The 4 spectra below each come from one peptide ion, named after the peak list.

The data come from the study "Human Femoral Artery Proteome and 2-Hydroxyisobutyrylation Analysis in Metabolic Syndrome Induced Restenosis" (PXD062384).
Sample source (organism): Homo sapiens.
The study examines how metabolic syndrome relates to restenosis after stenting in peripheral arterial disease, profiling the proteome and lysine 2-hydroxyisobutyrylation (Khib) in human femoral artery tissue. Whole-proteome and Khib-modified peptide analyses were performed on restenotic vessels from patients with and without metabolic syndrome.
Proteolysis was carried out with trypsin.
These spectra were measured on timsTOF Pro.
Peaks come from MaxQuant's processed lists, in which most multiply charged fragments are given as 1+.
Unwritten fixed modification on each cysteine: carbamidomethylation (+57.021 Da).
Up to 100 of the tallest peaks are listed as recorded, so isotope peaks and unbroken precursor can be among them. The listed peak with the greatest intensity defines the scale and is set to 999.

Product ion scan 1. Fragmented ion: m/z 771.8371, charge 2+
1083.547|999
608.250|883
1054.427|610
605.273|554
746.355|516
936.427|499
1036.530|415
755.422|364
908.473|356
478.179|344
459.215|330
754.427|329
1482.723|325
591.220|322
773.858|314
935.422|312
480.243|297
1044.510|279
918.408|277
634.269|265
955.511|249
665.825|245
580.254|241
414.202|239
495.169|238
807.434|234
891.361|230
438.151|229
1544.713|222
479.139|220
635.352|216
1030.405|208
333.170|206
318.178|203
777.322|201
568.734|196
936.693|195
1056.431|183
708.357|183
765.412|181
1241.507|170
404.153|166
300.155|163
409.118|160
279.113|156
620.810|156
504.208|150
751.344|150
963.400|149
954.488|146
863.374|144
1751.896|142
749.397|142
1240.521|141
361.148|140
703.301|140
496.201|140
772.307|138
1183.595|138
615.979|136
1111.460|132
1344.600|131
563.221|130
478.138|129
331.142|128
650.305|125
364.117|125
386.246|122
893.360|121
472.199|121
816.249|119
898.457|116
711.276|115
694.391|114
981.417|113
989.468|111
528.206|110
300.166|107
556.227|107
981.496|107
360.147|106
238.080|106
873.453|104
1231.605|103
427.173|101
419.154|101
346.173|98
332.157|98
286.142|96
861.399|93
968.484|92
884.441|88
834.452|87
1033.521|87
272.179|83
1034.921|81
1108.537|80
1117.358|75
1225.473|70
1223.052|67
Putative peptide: NYCGLPGEYWLGN
Assignment confidence: 99%
Runners-up: -
Molecular formula: C70H95N17O21S
From protein: Fibrinogen beta chain (FGB, P02675)
Fragment assignments: 286.14 -> y3-NH3, 438.15 -> b3, 478.14 -> b4-NH3, 495.17 -> b4, 580.25 -> a5, 591.22 -> b5-NH3, 608.25 -> b5, 863.37 -> a8, 891.36 -> b8, 918.41 -> y8-NH3, 935.42 -> y8, 1054.43 -> b9, 1240.52 -> b10

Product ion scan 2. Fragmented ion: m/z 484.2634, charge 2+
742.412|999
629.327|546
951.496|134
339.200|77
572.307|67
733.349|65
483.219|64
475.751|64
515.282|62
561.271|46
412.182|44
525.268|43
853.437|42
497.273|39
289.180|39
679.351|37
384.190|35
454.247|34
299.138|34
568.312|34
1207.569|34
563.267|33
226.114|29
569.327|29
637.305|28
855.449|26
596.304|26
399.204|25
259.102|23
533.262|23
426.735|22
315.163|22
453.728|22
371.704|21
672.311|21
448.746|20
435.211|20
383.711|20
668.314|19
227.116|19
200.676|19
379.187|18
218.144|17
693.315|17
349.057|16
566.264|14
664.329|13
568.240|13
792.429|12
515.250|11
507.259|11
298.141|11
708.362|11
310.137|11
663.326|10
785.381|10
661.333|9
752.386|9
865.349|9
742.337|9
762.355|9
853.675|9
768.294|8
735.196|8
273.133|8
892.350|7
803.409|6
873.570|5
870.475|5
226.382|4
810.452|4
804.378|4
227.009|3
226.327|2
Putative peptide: [+26.0157]-AQLGGPEAAK
Assignment confidence: 85%
Runners-up: none of these - 15%
From protein: Heat shock protein beta-1 (HSPB1, P04792)
Fragment assignments: 226.11 -> b2, 298.14 -> int PEA, 315.16 -> y7 2+, 339.20 -> b3, 371.70 -> y8 2+, 426.74 -> y9-H2O 2+, 475.75 -> prec-NH3 2+, 497.27 -> y5-H2O, 515.28 -> y5, 533.26 -> b6-NH3, 572.31 -> y6, 629.33 -> y7, 661.33 -> b7-H2O, 679.35 -> b7, 733.35 -> b8-NH3, 742.41 -> y8, 803.41 -> b9-H2O, 804.38 -> b9-NH3, 853.44 -> y9-NH3, 870.48 -> y9

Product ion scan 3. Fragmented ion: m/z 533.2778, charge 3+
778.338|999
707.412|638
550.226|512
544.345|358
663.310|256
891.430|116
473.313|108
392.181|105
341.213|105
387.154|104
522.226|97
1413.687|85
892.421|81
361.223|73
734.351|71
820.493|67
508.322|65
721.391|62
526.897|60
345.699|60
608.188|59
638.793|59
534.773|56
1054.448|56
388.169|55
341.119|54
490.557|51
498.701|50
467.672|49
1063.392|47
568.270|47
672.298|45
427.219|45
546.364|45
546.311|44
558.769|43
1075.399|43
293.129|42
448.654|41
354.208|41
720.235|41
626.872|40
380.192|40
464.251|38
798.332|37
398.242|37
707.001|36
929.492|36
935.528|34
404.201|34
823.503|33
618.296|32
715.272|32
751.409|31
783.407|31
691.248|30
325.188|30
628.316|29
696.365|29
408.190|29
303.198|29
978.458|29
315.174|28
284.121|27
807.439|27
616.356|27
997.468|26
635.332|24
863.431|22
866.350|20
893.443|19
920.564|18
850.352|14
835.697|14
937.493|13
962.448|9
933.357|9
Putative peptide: RN[+0.9840]DYLDIYAIGVGK
Assignment confidence: 95%
Runners-up: -
Molecular formula: C72H112N18O23
From protein: Complement C2 (C2, P06681)
Fragment assignments: 345.70 -> y7-NH3 2+, 354.21 -> y7 2+, 392.18 -> int DYL, 473.31 -> y5, 544.35 -> y6, 550.23 -> b4, 663.31 -> b5, 707.41 -> y7, 778.34 -> b6, 820.49 -> y8, 863.43 -> a7, 891.43 -> b7, 935.53 -> y9

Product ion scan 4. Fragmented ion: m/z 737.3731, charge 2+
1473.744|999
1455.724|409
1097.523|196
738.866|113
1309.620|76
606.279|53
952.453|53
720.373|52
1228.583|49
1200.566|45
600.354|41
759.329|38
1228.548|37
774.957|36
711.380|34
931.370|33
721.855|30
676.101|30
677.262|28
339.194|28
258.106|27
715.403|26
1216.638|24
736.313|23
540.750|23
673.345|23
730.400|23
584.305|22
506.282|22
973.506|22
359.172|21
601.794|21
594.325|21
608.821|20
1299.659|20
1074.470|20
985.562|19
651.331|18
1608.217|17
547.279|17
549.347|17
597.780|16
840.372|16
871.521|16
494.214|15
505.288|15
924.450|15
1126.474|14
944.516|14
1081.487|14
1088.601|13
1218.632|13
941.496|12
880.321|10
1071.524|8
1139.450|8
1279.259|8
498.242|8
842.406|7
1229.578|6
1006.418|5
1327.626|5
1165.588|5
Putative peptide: QEESQ[+0.9840]RPIQMVK
Assignment confidence: 95%
Runners-up: -
Molecular formula: C61H104N18O22S
From protein: EH domain-containing protein 3 (EHD3, Q9NZN3)
Fragment assignments: 258.11 -> b2, 505.29 -> y4, 540.75 -> b9-NH3 2+, 606.28 -> b10-NH3 2+, 608.82 -> y10 2+, 673.35 -> y11 2+, 759.33 -> b6, 871.52 -> y7, 952.45 -> b8-NH3, 1097.52 -> b9, 1200.57 -> a10, 1216.64 -> y10, 1228.55 -> b10, 1309.62 -> b11-H2O, 1327.63 -> b11, 1473.74 -> prec